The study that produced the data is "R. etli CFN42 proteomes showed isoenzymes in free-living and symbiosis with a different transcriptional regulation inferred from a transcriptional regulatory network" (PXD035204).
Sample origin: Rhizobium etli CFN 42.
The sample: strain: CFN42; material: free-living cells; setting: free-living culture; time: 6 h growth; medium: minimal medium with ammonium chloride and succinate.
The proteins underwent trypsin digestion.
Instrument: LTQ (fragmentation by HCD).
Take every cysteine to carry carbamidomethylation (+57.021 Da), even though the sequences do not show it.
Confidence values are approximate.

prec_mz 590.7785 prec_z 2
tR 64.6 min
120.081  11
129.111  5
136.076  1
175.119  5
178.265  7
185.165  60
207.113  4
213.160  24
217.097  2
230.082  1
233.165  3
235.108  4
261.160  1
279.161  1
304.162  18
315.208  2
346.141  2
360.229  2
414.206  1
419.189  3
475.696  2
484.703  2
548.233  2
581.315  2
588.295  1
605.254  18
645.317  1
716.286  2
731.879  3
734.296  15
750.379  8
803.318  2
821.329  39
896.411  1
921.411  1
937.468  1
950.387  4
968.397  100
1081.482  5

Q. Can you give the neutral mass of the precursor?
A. Using (m/z − 1.00728) × 2, the mass is 1179.542 Da.

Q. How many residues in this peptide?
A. The peptide is 10 residues long.

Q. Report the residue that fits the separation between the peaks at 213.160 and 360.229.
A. The gap amounts to 147.069; the matching residue is phenylalanine (F) at residue mass 147.068.

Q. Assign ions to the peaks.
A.
m/z 175.119: y1
m/z 304.162: y2
m/z 419.189: y3
m/z 548.233: y4
m/z 605.254: y5
m/z 734.296: y6
m/z 821.329: y7
m/z 968.397: y8
m/z 484.703: y8 2+
m/z 1081.482: y9
m/z 213.160: b2
m/z 360.229: b3
m/z 716.286: y6-H2O
m/z 803.318: y7-H2O
m/z 950.387: y8-H2O
m/z 475.696: y8-H2O 2+
m/z 185.165: a2
m/z 207.113: FS-CO internal
m/z 217.097: FS-H2O internal
m/z 233.165: IF-CO internal
m/z 235.108: FS internal
m/z 261.160: IF internal
m/z 120.081: immonium F

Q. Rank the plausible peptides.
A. VIFSEGEDER, high, 99%

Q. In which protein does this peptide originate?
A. Malate dehydrogenase (Oxaloacetate decarboxylating) (NADP+) protein (dme, Q2K7Q1), residues 458 to 467.